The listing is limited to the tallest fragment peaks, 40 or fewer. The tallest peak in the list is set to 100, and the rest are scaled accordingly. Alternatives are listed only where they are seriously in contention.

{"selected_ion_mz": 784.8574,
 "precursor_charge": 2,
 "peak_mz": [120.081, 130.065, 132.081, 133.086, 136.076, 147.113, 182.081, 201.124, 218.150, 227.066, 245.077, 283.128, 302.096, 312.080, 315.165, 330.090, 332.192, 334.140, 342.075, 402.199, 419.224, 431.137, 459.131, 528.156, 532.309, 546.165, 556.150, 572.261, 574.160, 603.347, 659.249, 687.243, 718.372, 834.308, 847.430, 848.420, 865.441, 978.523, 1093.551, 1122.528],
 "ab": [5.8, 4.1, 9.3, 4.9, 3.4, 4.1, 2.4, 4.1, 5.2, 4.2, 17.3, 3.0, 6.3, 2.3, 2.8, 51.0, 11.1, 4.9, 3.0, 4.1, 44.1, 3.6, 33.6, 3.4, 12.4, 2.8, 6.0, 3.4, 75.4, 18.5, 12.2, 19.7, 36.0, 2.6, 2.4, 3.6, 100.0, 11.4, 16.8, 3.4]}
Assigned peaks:
ion	m/z
imm(F)	120.081
y1	147.113
y2-NH3	201.124
y2	218.150
internal ED-H2O	227.066
internal ED	245.077
y3-NH3	315.165
y3	332.192
internal FDA	334.140
y4-NH3	402.199
y4	419.224
y5	532.309
y6	603.347
y7	718.372
y8-H2O	847.430
y8-NH3	848.420
y8	865.441
y9	978.523
y10	1093.551
Proposed peptide: C[Carbamidomethyl]WEDIFDAISNAK (confident, 98%)
PTMs: carbamidomethylation on C1
Calculated monoisotopic mass: 1567.6977 Da
Error: +1.6 ppm
Intensity explained: 55%
Bond coverage: 10 of 12
Order not fixed by the main ion series: C1-E3

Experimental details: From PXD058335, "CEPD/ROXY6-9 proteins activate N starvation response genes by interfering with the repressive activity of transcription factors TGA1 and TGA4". The sample comes from Arabidopsis thaliana. The digestion used trypsin. The data come from Q Exactive HF. Charge deconvolution was applied to those fragments whose charge was readable.